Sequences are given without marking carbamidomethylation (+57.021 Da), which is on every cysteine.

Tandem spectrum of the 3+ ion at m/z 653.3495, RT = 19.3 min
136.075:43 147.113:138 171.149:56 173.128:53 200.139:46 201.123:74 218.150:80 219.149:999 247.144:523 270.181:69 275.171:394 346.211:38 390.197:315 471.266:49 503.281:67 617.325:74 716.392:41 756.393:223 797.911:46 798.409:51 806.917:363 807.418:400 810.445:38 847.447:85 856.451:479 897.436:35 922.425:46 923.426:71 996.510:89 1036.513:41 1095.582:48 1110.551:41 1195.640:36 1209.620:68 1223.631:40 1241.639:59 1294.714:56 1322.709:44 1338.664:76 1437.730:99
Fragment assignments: 147.113 (y1 +K), 218.150 (y2 +A), 275.171 (y3 +G), 390.197 (y4 +N(deam)), 503.281 (y5 +I), 617.325 (y6 +N), 716.392 (y7 +V), 1241.639 (y12), 756.393 (y15++ +GGR), 806.917 (y16++ +T), 856.451 (y17++ +V), 247.144 (b2 +FV), 346.211 (b3 +V), 200.139 (y2-H2O), 201.123 (y2-NH3), 1223.631 (y12-H2O), 797.911 (y16-H2O++), 798.409 (y16-NH3++), 847.447 (y17-H2O++), 1095.582 (b11-H2O), 219.149 (a2), 807.418 (y16++ iso1)
Top hit: FVVTGGRPLEGEVNIN(deam)GAK
Probability: 0.99
Lower-ranked matches: none in contention
Elemental formula: C86H140N24O28
Calculated monoisotopic mass: 1957.0269 Da

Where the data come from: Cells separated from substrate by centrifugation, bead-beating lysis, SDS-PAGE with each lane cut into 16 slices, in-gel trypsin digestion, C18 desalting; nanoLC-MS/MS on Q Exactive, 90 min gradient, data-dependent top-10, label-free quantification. Experimental condition: organism: SEM1b microbial consortium (Ruminiclostridium thermocellum, Coprothermobacter proteolyticus, Methanothermobacter thermautotrophicus and others); material: cells from culture; medium: spruce cellulose medium; time: 18 h. The digestion used trypsin. Fragmentation: HCD; instrument: Q Exactive.